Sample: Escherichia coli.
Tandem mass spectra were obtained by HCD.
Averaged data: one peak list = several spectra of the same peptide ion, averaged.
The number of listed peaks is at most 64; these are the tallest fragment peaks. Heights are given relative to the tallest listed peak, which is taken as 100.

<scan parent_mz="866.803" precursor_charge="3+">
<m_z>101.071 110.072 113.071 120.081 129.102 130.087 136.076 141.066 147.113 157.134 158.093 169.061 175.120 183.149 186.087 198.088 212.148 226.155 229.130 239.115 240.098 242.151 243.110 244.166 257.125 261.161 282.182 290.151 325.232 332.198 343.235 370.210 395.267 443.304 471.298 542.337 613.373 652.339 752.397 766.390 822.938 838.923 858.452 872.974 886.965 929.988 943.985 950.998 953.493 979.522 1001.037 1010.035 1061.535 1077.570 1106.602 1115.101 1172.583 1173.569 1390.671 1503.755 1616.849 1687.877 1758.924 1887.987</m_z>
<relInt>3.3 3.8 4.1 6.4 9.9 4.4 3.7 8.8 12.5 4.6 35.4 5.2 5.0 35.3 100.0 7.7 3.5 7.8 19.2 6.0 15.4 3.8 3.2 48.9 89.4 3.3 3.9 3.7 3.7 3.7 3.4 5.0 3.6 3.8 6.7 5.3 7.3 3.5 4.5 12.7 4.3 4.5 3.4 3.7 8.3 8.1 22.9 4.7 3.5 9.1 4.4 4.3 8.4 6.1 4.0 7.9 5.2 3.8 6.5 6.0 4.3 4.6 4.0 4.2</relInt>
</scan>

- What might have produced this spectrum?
  NAALPILFAALLAEEPVEIQNVPK with a potassium ion in place of a proton (+37.956 Da) (unlocalised)
Probability: 98%
Not ruled out: none found

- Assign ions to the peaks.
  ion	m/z
y1 +K	147.11
y2 +P	244.17
y3 +V	343.24
y9	1061.54
y12 +AEE	1390.67
y13 +L	1503.76
y14 +L	1616.85
y15 +A	1687.88
y16 +A	1758.92
y17++ +F	953.49
y18++ +L	1010.04
y20++ +PI	1115.10
b2 +NA	186.09
b3 +A	257.13
b4 +L	370.21
y1-H2O	129.10
y1-NH3	130.09
y2-H2O	226.16
y10-H2O	1172.58
y10-NH3	1173.57
y17-H2O	1887.99
y18-H2O++	1001.04
y20-NH3++	1106.60
b2-NH3	169.06
b3-H2O	239.12
b3-NH3	240.10
a2	158.09
a3	229.13
internal IQ	242.15
internal QN	243.11
internal LF	261.16
internal ALP	282.18
internal FAA	290.15
internal LFA	332.20
internal ALPI	395.27
internal PILF	471.30
internal PILFA	542.34
internal PILFAA	613.37
immonium Q	101.07
immonium F	120.08

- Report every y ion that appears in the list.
  y1, y2, y3, y9, y12, y13, y14, y15, y16, y17, y18 and y20.